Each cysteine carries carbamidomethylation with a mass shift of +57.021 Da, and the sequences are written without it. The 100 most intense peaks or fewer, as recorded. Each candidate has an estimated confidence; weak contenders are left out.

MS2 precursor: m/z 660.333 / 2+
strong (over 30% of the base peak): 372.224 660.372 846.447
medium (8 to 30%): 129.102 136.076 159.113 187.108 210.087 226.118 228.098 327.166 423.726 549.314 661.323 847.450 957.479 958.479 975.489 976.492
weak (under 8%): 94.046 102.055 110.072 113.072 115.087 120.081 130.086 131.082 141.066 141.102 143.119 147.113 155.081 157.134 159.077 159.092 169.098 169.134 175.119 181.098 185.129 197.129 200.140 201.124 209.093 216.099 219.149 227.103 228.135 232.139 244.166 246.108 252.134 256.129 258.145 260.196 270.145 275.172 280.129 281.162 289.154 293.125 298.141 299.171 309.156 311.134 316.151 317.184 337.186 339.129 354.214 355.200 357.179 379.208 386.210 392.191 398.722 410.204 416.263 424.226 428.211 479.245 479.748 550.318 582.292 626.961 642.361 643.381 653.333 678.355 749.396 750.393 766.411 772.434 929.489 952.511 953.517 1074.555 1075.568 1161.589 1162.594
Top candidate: ASSVT[Formyl]PAEGLFGR
ID confidence: very likely, 90%
PTMs: formylation on T5
Monoisotopic mass: 1318.6517 Da
Intensity explained: 41%
Cleavages seen: 10 of 12
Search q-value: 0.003
Protein: Uncharacterized protein (PSYICH_LOCUS2143, A0A9P0CI49)
Location: 189-201
Stretches of unproven order: A1-S2, G9-L10
Marked peaks: E immonium = 102.06, F immonium = 120.08, a2 = 131.08, b2-H2O = 141.07, b2 = 159.08, y1 = 175.12, b3-H2O = 228.10, y2 = 232.14, b3 = 246.11, internal T[Formyl]PA-H2O = 280.13, internal T[Formyl]PA = 298.14, internal SVT[Formyl] = 316.15, b4-H2O = 327.17, y3 = 379.21, y8^2 = 423.73, y8^2 M+1 = 424.23, y9-H2O^2 = 479.25, y9-H2O^2 M+1 = 479.75, y5 = 549.31, y5 M+1 = 550.32, y6 = 678.36, y7 = 749.40, y7 M+1 = 750.39, y8 = 846.45, y8 M+1 = 847.45, y9-H2O = 957.48, y9-H2O M+1 = 958.48, y9 = 975.49, y9 M+1 = 976.49, y10 = 1074.56, y11 = 1161.59, y11 M+1 = 1162.59

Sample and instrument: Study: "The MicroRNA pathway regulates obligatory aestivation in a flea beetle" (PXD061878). The sample was sourced from Psylliodes chrysocephalus. Sample details: material: whole body, adult females (pool of 4). For digestion, trypsin was used. Acquisition details: instrument Q Exactive, fragmentation HCD.